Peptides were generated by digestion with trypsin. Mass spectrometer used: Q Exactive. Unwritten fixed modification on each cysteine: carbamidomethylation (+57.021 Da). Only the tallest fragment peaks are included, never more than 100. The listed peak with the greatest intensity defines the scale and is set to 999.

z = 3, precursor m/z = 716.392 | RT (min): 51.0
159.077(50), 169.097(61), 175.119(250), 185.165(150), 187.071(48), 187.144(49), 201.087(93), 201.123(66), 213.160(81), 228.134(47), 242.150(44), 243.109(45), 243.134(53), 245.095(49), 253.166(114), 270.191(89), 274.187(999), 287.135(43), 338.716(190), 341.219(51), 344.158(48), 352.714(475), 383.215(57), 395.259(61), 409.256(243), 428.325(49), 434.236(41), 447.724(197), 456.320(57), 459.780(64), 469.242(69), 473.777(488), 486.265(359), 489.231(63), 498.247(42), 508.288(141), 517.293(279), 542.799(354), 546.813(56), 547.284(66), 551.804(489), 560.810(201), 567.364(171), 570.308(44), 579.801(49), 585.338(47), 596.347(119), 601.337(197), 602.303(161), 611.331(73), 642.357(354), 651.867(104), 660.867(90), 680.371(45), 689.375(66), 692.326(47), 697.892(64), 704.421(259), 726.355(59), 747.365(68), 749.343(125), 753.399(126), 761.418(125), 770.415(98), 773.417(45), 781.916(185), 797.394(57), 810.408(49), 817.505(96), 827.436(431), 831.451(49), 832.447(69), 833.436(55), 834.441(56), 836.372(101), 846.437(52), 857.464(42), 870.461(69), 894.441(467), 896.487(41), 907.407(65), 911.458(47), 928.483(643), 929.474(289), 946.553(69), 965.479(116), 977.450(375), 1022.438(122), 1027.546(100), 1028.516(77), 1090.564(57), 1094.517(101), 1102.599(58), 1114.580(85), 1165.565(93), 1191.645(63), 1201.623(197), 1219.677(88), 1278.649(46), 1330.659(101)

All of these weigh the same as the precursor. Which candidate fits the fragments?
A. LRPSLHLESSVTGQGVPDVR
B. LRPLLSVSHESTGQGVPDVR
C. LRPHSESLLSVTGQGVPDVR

A = LRPSLHLESSVTGQGVPDVR.

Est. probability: 99%
Ions assigned: y2 274.19 | y9 928.48 | b10-H2O++ 551.80 | b8++ 473.78 | b6++ 352.71 | y8 827.44 | y4 486.27 | y6 642.36 | b9++ 517.29 | b6 704.42 | y1 175.12 | b7++ 409.26 | b10++ 560.81 | y12 1201.62 | b11-H2O++ 601.34 | b15++ 781.92 | b5 567.36 | b9-H2O++ 508.29 | b2-NH3 253.17 | b12-H2O++ 651.87 | y13 1330.66 | y10 1027.55 | y7 770.42 | b7 817.51 | b12++ 660.87 | b2 270.19 | b11 1219.68 | y11 1114.58 | y4-NH3 469.24 | b8 946.55 | b13++ 689.38 | internal SL 201.12 | b10-H2O 1102.60 | internal LE 243.13 | internal TG 159.08 | b16++ 831.45 | y8-NH3 810.41 | internal TGQG 344.16 | y9-NH3 911.46 | y5 585.34 | b13-H2O++ 680.37 | internal GQG 243.11 | internal TGQ 287.14